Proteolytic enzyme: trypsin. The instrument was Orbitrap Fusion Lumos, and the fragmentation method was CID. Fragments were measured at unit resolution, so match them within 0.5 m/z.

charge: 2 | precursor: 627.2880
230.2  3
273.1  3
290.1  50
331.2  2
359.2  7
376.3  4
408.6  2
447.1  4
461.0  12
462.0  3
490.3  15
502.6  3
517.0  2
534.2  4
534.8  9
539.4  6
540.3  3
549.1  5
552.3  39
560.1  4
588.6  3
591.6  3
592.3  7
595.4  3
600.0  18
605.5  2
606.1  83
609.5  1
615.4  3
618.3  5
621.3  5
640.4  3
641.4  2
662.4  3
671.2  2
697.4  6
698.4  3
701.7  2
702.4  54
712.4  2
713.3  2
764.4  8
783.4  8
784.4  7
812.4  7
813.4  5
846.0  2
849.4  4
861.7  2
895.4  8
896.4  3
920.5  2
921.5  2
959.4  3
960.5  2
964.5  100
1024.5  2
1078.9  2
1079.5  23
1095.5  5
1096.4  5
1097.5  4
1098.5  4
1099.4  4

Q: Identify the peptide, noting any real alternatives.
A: (+229.16)-EMPDFDDR, 99%

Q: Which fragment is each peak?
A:
  290.1 y2+ +DR
  552.3 y4+ +FD
  764.4 y6+ +PD
  895.4 y7+ +M
  359.2 b1+ +(+229.16)-E
  490.3 b2+ +M
  702.4 b4+ +PD
  849.4 b5+ +F
  964.5 b6+ +D
  1079.5 b7+ +D
  273.1 y2-NH3+
  534.2 y4-H2O+
  331.2 a1+
  618.3 prec-H2O++
  896.4 y7+ M+1

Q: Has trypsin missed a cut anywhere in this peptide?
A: It has none.

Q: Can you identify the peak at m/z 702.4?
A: The m/z 702.4 peak is b4+, meaning the first 4 residues (EMPD), charge 1+.

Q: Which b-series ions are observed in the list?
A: b1, b2, b4, b5, b6 and b7.